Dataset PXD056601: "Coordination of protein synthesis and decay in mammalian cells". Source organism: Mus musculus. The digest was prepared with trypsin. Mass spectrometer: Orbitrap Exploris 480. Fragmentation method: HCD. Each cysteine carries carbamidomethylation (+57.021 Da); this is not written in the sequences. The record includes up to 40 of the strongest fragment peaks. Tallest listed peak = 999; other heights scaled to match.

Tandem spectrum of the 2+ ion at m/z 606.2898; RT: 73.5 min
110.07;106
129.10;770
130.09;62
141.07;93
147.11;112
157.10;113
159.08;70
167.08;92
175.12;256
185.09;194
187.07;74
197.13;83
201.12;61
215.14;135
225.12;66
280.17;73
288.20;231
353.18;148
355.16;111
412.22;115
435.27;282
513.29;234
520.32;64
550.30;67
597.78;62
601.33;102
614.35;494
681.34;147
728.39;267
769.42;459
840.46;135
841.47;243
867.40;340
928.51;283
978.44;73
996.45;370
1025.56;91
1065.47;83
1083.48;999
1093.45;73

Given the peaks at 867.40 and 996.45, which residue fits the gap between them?
Between the peaks lies a gap of 129.05, matching glutamate (E), for which the residue mass is 129.04.

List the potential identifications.
KSEGEMDFLR
Confidence in the match: high, 99%
Also possible: nothing close

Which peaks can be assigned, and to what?
175.12,y1
288.20,y2
435.27,y3
550.30,y4
597.78,precursor-NH3²⁺
681.34,y5
867.40,y7
978.44,y8-H2O
996.45,y8
1065.47,y9-H2O
1083.48,y9

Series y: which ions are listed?
y1, y2, y3, y4, y5, y7, y8 and y9.